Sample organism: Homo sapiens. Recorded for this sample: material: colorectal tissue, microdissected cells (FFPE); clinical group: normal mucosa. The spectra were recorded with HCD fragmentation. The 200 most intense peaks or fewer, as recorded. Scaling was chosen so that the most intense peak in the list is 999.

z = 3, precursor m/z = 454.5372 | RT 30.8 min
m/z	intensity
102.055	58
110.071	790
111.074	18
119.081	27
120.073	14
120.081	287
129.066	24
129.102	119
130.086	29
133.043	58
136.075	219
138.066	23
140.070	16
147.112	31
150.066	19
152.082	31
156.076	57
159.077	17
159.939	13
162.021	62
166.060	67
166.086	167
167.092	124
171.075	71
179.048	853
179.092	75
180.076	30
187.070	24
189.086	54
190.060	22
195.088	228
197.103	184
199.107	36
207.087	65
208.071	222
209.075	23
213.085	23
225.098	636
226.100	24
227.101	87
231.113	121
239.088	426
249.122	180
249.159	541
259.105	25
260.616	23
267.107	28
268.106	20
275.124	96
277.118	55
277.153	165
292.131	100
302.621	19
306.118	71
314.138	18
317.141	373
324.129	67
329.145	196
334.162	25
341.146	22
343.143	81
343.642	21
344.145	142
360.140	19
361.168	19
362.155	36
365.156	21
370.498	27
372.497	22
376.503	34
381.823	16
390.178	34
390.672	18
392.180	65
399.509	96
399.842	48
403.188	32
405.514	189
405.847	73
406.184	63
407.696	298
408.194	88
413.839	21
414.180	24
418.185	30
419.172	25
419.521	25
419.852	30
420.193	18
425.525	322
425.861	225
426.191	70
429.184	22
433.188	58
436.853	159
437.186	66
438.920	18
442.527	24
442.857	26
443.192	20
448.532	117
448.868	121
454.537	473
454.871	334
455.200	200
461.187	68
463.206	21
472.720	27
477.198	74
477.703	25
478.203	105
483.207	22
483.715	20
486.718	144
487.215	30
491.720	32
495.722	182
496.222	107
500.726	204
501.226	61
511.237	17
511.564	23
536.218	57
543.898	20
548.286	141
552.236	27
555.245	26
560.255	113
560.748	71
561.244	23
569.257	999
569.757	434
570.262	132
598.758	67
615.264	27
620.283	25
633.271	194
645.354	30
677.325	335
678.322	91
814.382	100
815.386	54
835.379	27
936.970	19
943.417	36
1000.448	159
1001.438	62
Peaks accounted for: 166.09 [y1 +F] | 392.18 [y3 +PE] | 548.29 [y4 +R] | 677.33 [y5 +E] | 814.38 [y6 +H] | 407.70 [y6++] | 943.42 [y7 +E] | 1000.45 [y8 +G] | 500.73 [y8++] | 569.26 [y9++ +H] | 425.53 [y10+++ +H] | 225.10 [b2 +SH] | 362.16 [b3 +H] | 419.17 [b4 +G] | 343.14 [b6++ +EH] | 598.76 [b10++] | 277.12 [y2-H2O] | 463.21 [y7-H2O++] | 491.72 [y8-H2O++] | 560.26 [y9-H2O++] | 560.75 [y9-NH3++] | 207.09 [b2-H2O] | 344.15 [b3-H2O] | 477.20 [b8-NH3++] | 197.10 [a2] | 334.16 [a3] | 448.53 [parent-H2O+++] | 448.87 [parent-NH3+++] | 454.54 [parent+++] | 159.08 [internal GE-CO] | 167.09 [internal HG-CO] | 187.07 [internal GE] | 195.09 [internal HG] | 199.11 [internal PE-CO] | 227.10 [internal PE] | 267.11 [internal EH] | 275.12 [internal HH] | 306.12 [internal HGE-H2O] | 324.13 [internal HGE] | 461.19 [internal HHGE] | 102.06 [imm. E] | 110.07 [imm. H] | 120.08 [imm. F] | 111.07 [imm. H M+1] | 226.10 [b2 M+1] | 343.64 [b6++ M+1] | 408.19 [y6++ M+1] | 425.86 [y10+++ M+1] | 426.19 [y10+++ M+2] | 454.87 [parent+++ M+1] | 477.70 [b8-NH3++ M+1] | 501.23 [y8++ M+1] | 569.76 [y9++ M+1] | 570.26 [y9++ M+2] | 678.32 [y5 M+1] | 815.39 [y6 M+1]
Candidate: SHHGEHERPEF (near certain)
Modifications: none; Theoretical neutral mass: 1360.5909 Da; Matched intensity: 55%; Protein match: Cytochrome c oxidase subunit 6A1, mitochondrial (COX6A1, P12074); Residues: 61-71; Taxon: Homo sapiens; Precursor neutral mass: 1360.590 Da; Order not shown by the fragments: P9-E10